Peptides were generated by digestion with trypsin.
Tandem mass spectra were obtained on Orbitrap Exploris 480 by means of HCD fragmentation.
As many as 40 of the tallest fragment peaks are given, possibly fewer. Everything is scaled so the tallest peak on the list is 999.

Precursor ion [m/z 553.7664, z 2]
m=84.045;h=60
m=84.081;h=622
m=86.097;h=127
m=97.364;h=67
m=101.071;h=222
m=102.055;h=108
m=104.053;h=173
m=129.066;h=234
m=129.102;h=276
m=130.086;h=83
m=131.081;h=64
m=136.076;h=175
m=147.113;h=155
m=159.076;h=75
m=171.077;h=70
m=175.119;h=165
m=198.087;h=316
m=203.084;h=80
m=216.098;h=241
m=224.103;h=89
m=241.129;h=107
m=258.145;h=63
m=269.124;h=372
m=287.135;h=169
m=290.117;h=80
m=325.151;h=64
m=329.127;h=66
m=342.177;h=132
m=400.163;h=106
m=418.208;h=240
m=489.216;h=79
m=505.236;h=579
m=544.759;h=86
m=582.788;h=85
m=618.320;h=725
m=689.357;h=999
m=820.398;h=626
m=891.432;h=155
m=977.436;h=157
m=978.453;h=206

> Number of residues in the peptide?
Residues: 12.

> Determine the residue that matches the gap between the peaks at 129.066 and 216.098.
Here the gap is 87.032, a match for serine (S) with its residue mass of 87.032.

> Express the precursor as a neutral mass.
1105.518 Da, the result of (m/z minus 1.00728) times 2.

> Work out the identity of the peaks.
y1 175.12; y4 418.21; y5 505.24; y6 618.32; y7 689.36; y8 820.40; y9 891.43; b2 129.07; b3 216.10; b4 287.14; b6 489.22; b3-H2O 198.09; b4-H2O 269.12; b5-H2O 400.16; a2 101.07; precursor-H2O 2+ 544.76; internal AS-CO 131.08; internal AS 159.08; internal AM 203.08; internal LSG 258.15; internal SAM 290.12; imm E-H2O 84.05; imm L/I 86.10; imm E 102.06; imm M 104.05

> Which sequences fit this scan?
GASAMALSGGER
Reliability: 99%

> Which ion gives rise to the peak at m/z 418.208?
The ion y4 accounts for m/z 418.208: the last 4 residues (GGER), charge 1+.

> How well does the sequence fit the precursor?
With a calculated m/z of 553.7666, the error comes to -0.3 ppm.

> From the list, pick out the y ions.
y1, y4, y5, y6, y7, y8 and y9.

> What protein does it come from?
Lipopolysaccharide export system ATP-binding protein LptB (Pden_2605, A1B598), residues 134 to 145.